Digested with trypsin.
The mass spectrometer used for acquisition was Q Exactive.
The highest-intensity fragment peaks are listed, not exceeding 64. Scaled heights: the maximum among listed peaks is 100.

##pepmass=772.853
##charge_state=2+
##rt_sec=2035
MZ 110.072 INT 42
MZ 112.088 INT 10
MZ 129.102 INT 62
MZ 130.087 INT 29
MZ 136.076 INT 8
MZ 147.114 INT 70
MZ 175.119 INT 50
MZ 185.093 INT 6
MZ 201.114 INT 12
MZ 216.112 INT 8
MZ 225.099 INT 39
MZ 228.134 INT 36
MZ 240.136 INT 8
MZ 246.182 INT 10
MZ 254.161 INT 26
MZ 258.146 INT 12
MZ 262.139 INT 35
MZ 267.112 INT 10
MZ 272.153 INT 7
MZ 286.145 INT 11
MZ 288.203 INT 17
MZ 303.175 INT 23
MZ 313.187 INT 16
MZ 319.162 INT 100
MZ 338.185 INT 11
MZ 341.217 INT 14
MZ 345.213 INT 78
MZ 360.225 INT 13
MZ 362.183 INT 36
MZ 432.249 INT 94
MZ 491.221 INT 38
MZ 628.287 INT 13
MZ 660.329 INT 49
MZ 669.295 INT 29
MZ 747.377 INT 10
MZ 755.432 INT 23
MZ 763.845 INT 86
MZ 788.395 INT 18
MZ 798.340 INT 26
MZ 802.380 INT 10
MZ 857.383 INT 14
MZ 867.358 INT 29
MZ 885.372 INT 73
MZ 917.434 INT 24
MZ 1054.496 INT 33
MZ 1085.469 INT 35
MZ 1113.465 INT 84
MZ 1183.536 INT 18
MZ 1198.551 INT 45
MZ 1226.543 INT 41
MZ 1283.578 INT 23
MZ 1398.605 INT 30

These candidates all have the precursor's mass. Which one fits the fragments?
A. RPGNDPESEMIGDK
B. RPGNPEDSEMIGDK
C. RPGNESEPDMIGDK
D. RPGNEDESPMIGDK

Answer: D

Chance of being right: 99%
Identified fragments:
y3 319.162
y4 432.249
precursor-H2O^2+ 763.845
b10 1113.465
b8 885.372
y1 147.114
y1-H2O 129.102
y6 660.329
a11 1198.551
b11 1226.543
a10 1085.469
y2 262.139
b13 1398.605
y1-NH3 130.087
b8-H2O 867.358
b6 669.295
b7 798.340
b2 254.161
b12 1283.578
y7 747.377
immonium R-NH3 112.088
int. SP 185.093